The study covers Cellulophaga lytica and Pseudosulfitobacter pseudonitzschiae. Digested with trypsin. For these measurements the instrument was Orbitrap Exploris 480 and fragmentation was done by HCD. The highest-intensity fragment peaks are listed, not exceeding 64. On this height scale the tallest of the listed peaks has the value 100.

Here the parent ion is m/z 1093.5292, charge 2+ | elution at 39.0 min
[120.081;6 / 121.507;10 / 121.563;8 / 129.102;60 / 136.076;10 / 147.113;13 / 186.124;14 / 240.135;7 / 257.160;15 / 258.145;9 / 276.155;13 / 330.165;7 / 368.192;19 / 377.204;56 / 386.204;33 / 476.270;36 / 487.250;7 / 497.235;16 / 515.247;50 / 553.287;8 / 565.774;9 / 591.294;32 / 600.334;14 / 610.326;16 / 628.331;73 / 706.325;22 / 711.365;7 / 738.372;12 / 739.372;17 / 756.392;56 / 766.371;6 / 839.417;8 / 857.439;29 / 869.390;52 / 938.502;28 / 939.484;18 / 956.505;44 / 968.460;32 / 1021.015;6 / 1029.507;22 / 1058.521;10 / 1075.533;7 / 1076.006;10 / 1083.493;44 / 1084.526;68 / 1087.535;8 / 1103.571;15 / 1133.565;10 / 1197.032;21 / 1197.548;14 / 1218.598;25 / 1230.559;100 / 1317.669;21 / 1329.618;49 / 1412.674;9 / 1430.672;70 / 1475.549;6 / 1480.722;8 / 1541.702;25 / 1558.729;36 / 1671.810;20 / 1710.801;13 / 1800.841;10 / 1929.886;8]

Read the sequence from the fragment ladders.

In neutral form, the 2+ precursor at m/z 1093.5292 has a mass of 2185.044 Da.

y series, read from the C-terminus, starting from water plus a proton (19.018):
y1 147.113: +128.095 = K
y2 276.155: +129.042 = E
y3 377.204: +101.049 = T
y4 476.270: +99.066 = V
y5 591.294: +115.024 = D
y6 706.325: +115.031 = D
y7 869.390: +163.065 = Y
y8 968.460: +99.070 = V
y9 1083.493: +115.033 = D
y10 1230.559: +147.066 = F
y11 1329.618: +99.059 = V
y12 1430.672: +101.054 = T
y13 1558.729: +128.057 = Q
y14 1671.810: +113.081 = L/I
y15 1800.841: +129.031 = E
y16 1929.886: +129.045 = E
How far from the last y ion to MH+? 256.17 = a mass that would fit K + Q

b ions in order from the N-terminus, measured from a proton (1.007):
b 257.160: +256.153 = a mass that would fit K + Q
b 386.204: +129.044 = E
b 515.247: +129.043 = E
b 628.331: +113.084 = L/I
b 756.392: +128.061 = Q
b 857.439: +101.047 = T
b 956.505: +99.066 = V
b 1103.571: +147.066 = F
b 1218.598: +115.027 = D
b 1317.669: +99.071 = V
b 1480.722: +163.053 = Y

From these steps alone: <256.153>EELQTVFDVYDDVTEK. Any L could be I.

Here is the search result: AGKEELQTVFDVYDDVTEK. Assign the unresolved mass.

- AGK: calculated 256.154, observed 256.153
Whole peptide: calculated 2185.043 Da, measured 2185.044.

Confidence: 99%
Peak labels:
| m/z | ion |
|---|---|
| 147.113 | y1 |
| 276.155 | y2 |
| 377.204 | y3 |
| 476.270 | y4 |
| 591.294 | y5 |
| 706.325 | y6 |
| 869.390 | y7 |
| 968.460 | y8 |
| 1083.493 | y9 |
| 1230.559 | y10 |
| 1329.618 | y11 |
| 1430.672 | y12 |
| 1558.729 | y13 |
| 1671.810 | y14 |
| 1800.841 | y15 |
| 1929.886 | y16 |
| 1029.507 | y17²⁺ |
| 257.160 | b3 |
| 386.204 | b4 |
| 515.247 | b5 |
| 628.331 | b6 |
| 756.392 | b7 |
| 857.439 | b8 |
| 956.505 | b9 |
| 1103.571 | b10 |
| 1218.598 | b11 |
| 1317.669 | b12 |
| 1480.722 | b13 |
| 1710.801 | b15 |
| 129.102 | y1-H2O |
| 258.145 | y2-H2O |
| 1412.674 | y12-H2O |
| 1541.702 | y13-NH3 |
| 240.135 | b3-NH3 |
| 368.192 | b4-H2O |
| 497.235 | b5-H2O |
| 610.326 | b6-H2O |
| 738.372 | b7-H2O |
| 739.372 | b7-NH3 |
| 839.417 | b8-H2O |
| 938.502 | b9-H2O |
| 939.484 | b9-NH3 |
| 487.250 | a5 |
| 600.334 | a6 |
| 1084.526 | parent-H2O²⁺ |
| 186.124 | int. GK |
| 330.165 | int. VTE |
| 120.081 | immonium F |
| 136.076 | immonium Y |